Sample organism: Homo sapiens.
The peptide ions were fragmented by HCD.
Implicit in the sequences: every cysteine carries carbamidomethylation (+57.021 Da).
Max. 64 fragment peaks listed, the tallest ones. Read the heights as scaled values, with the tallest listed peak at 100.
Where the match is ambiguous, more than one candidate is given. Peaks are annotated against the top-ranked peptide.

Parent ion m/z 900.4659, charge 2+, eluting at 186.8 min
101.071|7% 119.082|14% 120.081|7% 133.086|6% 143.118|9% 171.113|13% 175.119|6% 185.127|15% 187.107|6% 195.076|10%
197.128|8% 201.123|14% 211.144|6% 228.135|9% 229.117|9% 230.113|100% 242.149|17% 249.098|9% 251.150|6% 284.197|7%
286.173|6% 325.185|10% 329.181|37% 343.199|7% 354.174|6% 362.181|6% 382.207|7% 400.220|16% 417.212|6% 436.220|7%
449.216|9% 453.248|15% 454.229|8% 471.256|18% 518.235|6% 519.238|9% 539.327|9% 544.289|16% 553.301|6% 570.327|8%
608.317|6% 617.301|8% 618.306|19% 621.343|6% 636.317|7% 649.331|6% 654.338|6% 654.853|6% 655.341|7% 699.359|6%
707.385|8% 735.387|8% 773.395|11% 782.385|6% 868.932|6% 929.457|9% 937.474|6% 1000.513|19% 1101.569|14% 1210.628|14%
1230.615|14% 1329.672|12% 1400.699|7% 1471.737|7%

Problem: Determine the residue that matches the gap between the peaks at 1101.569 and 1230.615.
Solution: The peaks are 129.046 apart, matching glutamate (E) with residue mass 129.043.

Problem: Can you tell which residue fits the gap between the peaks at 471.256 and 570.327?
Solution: Taking the difference yields 99.071, in agreement with valine (V), residue mass 99.068.

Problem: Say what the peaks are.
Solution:
- imm. Q, 101.071
- imm. F, 120.081
- VA-CO internal, 143.118
- VA internal, 171.113
- VE-CO internal, 201.123
- QV internal, 228.135
- VE internal, 229.117
- b2+, 230.113
- VAA internal, 242.149
- HI internal, 251.150
- ITQ-H2O internal, 325.185
- b3+, 329.181
- ITQ internal, 343.199
- b4-H2O+, 382.207
- b4+, 400.220
- b5-H2O+, 453.248
- b5-NH3+, 454.229
- b5+, 471.256
- y5+, 544.289
- b6-NH3+, 553.301
- b6+, 570.327
- b7+, 699.359
- y7+, 773.395
- y10+, 1000.513
- y11+, 1101.569
- y12+, 1230.615
- y13+, 1329.672
- y14+, 1400.699
- y15+, 1471.737

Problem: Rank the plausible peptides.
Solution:
1) TQVAAVETGGITQHIGAF - 99%

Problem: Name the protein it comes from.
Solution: Translation initiation factor IF-2, mitochondrial (MTIF2, P46199), residues 203 to 220.

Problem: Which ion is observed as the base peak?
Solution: Peak at m/z 230.113, assigned b2+: the first 2 residues (TQ), charge 1+.

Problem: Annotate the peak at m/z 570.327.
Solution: Peak at m/z 570.327, assigned b6+: the first 6 residues (TQVAAV), charge 1+.

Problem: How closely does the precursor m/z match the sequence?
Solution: The expected m/z is 900.4680, making the error -2.3 ppm.